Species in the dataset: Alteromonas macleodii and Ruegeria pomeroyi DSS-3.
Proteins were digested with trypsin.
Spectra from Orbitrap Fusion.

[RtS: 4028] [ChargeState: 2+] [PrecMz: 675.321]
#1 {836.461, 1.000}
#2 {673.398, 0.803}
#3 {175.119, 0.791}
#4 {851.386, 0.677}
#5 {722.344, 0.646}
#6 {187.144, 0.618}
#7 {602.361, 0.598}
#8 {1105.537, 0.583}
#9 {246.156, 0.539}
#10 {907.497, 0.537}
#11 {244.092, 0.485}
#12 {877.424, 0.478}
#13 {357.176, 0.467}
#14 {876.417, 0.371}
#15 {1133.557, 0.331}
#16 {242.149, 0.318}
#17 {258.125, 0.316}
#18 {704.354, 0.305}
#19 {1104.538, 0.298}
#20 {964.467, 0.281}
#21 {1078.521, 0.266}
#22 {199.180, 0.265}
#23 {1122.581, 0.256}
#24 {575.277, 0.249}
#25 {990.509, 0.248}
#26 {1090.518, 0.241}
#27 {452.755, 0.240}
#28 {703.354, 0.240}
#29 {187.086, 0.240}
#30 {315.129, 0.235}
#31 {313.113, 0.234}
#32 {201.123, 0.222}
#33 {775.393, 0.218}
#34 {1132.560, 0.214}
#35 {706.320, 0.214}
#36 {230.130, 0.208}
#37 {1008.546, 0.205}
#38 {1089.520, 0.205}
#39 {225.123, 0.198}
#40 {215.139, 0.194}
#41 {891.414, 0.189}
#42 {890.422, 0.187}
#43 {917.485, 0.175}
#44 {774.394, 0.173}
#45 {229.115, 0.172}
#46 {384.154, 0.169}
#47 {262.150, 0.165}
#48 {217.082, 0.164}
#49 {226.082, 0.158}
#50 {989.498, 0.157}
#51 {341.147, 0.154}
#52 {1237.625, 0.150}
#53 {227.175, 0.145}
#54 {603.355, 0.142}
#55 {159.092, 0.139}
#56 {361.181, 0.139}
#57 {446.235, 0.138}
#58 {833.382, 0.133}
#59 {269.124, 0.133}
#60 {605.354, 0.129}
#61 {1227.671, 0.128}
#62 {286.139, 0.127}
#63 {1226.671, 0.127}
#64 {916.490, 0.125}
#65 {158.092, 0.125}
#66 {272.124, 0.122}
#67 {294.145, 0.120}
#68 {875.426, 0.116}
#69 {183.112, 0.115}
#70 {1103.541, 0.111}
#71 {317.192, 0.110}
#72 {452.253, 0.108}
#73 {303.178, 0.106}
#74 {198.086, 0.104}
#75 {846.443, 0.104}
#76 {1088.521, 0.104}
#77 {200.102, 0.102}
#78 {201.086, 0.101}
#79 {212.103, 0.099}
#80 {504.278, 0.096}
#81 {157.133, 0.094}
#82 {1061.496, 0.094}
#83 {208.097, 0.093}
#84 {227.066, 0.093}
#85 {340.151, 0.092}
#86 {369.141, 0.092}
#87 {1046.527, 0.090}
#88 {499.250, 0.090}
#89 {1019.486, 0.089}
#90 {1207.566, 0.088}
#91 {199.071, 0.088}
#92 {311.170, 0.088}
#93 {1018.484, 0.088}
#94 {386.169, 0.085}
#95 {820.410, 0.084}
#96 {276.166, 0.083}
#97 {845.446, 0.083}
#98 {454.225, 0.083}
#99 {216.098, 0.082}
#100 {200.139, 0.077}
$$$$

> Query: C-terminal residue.
Arginine, written R.

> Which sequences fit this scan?
AAENLEFEEAAR [0.99]

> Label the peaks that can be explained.
175.119 = y(1), 851.386 = y(7), 722.344 = y(6), 246.156 = y(2), 357.176 = internal ENL, 964.467 = y(8), 1078.521 = y(9), 575.277 = y(5), 315.129 = internal AEN, 446.235 = y(4), 833.382 = y(7)-H2O, 158.092 = y(1)-NH3, 272.124 = b(3), 317.192 = y(3), 1061.496 = y(9)-NH3, 369.141 = b(4)-NH3, 499.250 = b(5), 1207.566 = y(10), 386.169 = b(4)
Apparently also in the isolation window: LDGGTAYAGGVITR, charge 2, m/z 675.85; its peaks: 276.166 = y(2), 286.139 = b(3), 602.361 = y(6), 673.398 = y(7), 836.461 = y(8), 907.497 = y(9), 1008.546 = y(10), 1122.581 = y(12)